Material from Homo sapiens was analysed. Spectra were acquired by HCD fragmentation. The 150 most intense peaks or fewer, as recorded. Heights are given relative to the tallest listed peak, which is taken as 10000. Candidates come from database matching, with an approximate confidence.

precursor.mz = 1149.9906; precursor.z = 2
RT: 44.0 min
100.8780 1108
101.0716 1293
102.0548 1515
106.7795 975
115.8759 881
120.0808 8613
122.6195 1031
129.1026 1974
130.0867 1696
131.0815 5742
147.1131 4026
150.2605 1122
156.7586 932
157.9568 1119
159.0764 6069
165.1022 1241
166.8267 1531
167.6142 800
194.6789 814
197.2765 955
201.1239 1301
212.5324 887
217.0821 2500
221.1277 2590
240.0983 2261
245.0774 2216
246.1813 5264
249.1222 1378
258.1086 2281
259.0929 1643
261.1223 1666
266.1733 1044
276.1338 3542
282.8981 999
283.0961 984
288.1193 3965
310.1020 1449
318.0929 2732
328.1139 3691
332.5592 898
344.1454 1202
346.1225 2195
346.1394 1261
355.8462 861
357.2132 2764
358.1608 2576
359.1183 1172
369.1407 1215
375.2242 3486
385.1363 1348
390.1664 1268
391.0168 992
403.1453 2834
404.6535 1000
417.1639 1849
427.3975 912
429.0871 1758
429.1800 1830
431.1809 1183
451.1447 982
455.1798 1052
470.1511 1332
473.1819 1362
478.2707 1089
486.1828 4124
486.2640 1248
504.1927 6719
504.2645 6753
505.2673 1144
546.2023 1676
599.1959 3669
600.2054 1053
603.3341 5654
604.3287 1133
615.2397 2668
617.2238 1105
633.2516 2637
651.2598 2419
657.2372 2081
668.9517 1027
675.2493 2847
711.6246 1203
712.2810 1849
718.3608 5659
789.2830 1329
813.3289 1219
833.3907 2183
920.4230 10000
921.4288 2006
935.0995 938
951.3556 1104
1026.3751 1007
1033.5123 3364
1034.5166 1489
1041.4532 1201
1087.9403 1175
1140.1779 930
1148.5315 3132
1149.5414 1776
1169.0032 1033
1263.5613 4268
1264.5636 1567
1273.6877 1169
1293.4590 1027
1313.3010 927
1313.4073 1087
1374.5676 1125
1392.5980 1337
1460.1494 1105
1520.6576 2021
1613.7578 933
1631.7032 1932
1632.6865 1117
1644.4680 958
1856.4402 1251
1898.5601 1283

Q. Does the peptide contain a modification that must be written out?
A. No reportable modification.

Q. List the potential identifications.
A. SAEDTFQEQDDISDDVEEVK, probability 0.98

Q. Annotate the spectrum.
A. imm. Q at 101.0716 | imm. E at 102.0548 | imm. F at 120.0808 | y1-H2O at 129.1026 | y1-NH3 at 130.0867 | a2 at 131.0815 | y1 at 147.1131 | b2 at 159.0764 | int. IS at 201.1239 | int. DT at 217.0821 | int. TF-CO at 221.1277 | int. QE-H2O at 240.0983 | int. ED at 245.0774 | y2 at 246.1813 | int. TF at 249.1222 | int. QE at 258.1086 | int. EE at 259.0929 | int. FQ at 276.1338 | b3 at 288.1193 | int. SDD at 318.0929 | int. EDT-H2O at 328.1139 | int. DDI at 344.1454 | int. EDT at 346.1225 | y3-H2O at 357.2132 | int. VEE at 358.1608 | int. QDD at 359.1183 | y3 at 375.2242 | b4-H2O at 385.1363 | b4 at 403.1453 | int. AEDT at 417.1639 | int. DDIS at 431.1809 | b5-H2O at 486.1828 | b5 at 504.1927 | y4 at 504.2645 | y4 M+1 at 505.2673 | y5 at 603.3341 | b6-H2O at 633.2516 | b6 at 651.2598 | y6 at 718.3608 | y7 at 833.3907 | y8 at 920.4230 | y8 M+1 at 921.4288 | y9 at 1033.5123 | y9 M+1 at 1034.5166 | y11 at 1263.5613 | y11 M+1 at 1264.5636 | y13 at 1520.6576 | y14-NH3 at 1631.7032

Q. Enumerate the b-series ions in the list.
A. b2, b3, b4, b5 and b6.

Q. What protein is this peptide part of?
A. Utrophin (UTRN, P46939), residues 327 to 346.